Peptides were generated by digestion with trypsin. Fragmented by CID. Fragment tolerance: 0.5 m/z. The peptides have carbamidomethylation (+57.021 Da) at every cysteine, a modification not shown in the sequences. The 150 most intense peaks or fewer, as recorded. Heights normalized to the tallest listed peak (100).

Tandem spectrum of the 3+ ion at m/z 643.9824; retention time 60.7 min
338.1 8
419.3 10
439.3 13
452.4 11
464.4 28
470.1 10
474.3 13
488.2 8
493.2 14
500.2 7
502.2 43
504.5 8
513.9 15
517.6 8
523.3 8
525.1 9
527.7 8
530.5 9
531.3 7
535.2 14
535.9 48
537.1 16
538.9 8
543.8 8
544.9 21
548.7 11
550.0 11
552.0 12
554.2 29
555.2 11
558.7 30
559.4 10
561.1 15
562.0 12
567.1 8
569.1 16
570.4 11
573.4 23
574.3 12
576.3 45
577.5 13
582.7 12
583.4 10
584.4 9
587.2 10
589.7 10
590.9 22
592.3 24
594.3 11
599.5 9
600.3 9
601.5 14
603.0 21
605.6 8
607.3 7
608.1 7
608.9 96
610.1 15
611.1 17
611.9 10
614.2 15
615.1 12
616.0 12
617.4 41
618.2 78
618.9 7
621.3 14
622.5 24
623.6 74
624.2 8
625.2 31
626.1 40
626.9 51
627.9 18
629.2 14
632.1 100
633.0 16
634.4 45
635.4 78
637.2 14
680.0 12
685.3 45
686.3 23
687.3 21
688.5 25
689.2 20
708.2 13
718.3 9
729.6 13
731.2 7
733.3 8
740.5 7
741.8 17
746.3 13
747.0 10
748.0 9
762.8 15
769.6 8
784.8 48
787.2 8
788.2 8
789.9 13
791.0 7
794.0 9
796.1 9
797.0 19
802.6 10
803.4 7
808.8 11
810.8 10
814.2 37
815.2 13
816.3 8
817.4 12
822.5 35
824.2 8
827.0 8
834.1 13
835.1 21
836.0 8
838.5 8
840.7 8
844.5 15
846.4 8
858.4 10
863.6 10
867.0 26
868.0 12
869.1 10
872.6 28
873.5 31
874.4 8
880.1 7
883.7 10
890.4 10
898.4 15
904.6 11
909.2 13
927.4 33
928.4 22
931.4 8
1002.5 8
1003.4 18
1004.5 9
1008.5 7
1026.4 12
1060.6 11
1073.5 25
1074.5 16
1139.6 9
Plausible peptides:
1) EHAIAN[Deamidated]GPIVLEMDTYR, probability 85%
Mods: deamidation on N6
Molecular formula: C84H132N22O28S
Mass error: -2.5 ppm
Matched intensity: 20%
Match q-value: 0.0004
Labelled peaks: 439.3 = y3 | 554.2 = y4 | 685.3 = y5 | 814.2 = y6 | 927.4 = y7 | 1026.4 = y8 | 513.9 = y8++ | 1139.6 = y9 | 570.4 = y9++ | 618.9 = y10++ | 740.5 = y13++ | 637.2 = b6 | 904.6 = b9 | 1003.4 = b10 | 502.2 = b10++ | 558.7 = b11++ | 623.6 = b12++ | 746.3 = b14++ | 1008.5 = y8-H2O | 797.0 = y14++ or b15++ | 555.2 = y4 isotope | 686.3 = y5 isotope | 815.2 = y6 isotope | 928.4 = y7 isotope | 1004.5 = b10 isotope